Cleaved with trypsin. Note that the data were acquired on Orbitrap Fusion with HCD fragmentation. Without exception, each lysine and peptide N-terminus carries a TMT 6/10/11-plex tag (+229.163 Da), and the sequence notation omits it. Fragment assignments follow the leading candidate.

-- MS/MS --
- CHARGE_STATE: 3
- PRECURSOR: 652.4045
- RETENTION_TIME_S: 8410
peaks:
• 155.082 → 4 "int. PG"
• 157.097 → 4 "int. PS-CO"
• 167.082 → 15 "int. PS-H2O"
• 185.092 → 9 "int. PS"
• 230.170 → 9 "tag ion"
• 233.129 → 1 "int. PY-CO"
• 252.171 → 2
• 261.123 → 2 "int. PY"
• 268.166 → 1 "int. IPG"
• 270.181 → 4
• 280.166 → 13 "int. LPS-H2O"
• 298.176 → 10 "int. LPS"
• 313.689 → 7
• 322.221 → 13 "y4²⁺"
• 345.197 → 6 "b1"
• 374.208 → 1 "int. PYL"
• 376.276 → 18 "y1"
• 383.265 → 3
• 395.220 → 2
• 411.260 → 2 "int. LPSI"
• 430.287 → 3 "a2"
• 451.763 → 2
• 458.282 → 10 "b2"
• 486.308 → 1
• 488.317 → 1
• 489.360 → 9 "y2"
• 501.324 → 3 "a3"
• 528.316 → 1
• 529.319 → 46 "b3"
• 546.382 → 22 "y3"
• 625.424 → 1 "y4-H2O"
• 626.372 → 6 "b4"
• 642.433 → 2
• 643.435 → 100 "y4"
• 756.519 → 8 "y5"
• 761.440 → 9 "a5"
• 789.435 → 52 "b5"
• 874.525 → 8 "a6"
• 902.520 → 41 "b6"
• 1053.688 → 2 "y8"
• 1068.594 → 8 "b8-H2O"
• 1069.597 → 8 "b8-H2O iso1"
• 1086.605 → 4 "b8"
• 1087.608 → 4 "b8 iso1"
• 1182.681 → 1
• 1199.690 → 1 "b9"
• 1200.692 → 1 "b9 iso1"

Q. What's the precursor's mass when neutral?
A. The calculation (m/z − 1.00728) × 3 returns 1954.192 Da.

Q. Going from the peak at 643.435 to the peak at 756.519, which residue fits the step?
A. A difference of 113.084 is observed; it matches leucine or isoleucine (L/I), residue mass 113.084.

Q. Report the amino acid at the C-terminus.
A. It is lysine (K).

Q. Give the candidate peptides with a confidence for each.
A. DLAPYLPSIIPGLK (0.99)

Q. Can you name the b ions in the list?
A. b1, b2, b3, b4, b5, b6, b8 and b9.

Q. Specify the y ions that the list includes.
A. y1, y2, y3, y4, y5 and y8.